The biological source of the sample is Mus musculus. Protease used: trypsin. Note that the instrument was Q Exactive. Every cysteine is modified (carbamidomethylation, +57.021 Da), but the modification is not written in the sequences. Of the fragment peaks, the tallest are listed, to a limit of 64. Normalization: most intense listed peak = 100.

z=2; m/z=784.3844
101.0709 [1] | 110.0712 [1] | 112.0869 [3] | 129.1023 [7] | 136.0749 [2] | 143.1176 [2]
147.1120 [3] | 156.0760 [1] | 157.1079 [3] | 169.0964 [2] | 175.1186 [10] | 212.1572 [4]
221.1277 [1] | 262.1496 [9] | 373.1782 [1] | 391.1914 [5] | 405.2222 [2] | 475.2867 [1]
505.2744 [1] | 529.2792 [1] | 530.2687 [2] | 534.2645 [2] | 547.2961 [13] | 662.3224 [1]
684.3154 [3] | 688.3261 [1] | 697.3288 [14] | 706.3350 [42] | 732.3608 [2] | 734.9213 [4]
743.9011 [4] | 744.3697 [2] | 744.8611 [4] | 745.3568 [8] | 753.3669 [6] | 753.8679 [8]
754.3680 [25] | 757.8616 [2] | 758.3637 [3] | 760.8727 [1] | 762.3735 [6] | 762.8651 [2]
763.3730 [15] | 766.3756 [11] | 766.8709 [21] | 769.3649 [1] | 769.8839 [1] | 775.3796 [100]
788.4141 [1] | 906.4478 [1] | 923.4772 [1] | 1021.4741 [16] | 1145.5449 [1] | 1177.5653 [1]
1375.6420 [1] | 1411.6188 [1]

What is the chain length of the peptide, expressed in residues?
It has 12 residues.

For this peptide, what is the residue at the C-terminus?
Arginine, i.e. R.

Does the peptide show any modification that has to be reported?
Nope.

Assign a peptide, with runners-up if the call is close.
TFREMLQDRESR
Assignment confidence: 99%

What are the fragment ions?
175.1186 (y1), 262.1496 (y2), 391.1914 (y3), 547.2961 (y4), 662.3224 (y5), 405.2222 (b3), 534.2645 (b4), 906.4478 (b7), 1021.4741 (b8), 1177.5653 (b9), 697.3288 (b11^2), 157.1079 (y1-H2O), 373.1782 (y3-H2O), 529.2792 (y4-H2O), 530.2687 (y4-NH3), 1145.5449 (y9-H2O), 1375.6420 (b11-H2O), 688.3261 (b11-H2O^2), 221.1277 (a2), 775.3796 (prec-H2O^2), 101.0709 (imm(Q)), 112.0869 (imm(R-NH3))